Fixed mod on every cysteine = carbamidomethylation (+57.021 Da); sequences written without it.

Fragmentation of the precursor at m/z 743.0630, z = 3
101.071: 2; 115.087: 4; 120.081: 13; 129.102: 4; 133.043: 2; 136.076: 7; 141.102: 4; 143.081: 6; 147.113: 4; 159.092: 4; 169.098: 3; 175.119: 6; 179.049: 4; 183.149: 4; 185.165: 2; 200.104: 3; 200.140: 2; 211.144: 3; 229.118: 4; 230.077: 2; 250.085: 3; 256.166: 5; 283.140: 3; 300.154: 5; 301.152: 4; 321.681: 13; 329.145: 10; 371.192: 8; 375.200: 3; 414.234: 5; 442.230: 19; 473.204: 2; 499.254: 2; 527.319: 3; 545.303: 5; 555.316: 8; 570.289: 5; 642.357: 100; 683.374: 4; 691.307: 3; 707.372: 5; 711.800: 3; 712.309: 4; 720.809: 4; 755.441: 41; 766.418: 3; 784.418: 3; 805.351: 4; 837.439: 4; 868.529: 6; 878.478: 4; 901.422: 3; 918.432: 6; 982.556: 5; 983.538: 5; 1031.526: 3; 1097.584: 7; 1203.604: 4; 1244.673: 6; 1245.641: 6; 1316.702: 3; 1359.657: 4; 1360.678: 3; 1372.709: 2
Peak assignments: y1 +R (175.119), y3 +AE (375.200), y5 +GL (545.303), y6 +P (642.357), y6^2 (321.681), y7 +L (755.441), y8 +I (868.529), y9 +N (982.556), y10 +D (1097.584), y11 +F (1244.673), y12 +Q (1372.709), b2 +AA (143.081), b3 +I (256.166), b4 +D (371.192), b5 +A (442.230), b6 +I (555.316), b8 +GA (683.374), b9 +T (784.418), b14 (1359.657), b9-H2O (766.418), b10-H2O (837.439), a2 (115.087), a5 (414.234), a6 (527.319), int(LP-CO) (183.149), int(AQ) (200.104), int(LP) (211.144), int(ID) (229.118), int(DN) (230.077), int(TAQ-H2O) (283.140), int(AID) (300.154), int(TAQ) (301.152), imm. Q (101.071), imm. F (120.081)
Ranked matches:
1. AAIDAIGATAQFDNILPGLAER (confident, 99%)
Mods: none; Error: +1.2 ppm; Explained intensity: 72%; Backbone bonds with an ion: 17 of 21; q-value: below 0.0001; Neutral mass: 2226.167 Da

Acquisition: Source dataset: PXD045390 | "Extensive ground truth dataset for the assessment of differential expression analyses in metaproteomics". enzyme=trypsin. Acquisition: HCD on Orbitrap Exploris 480.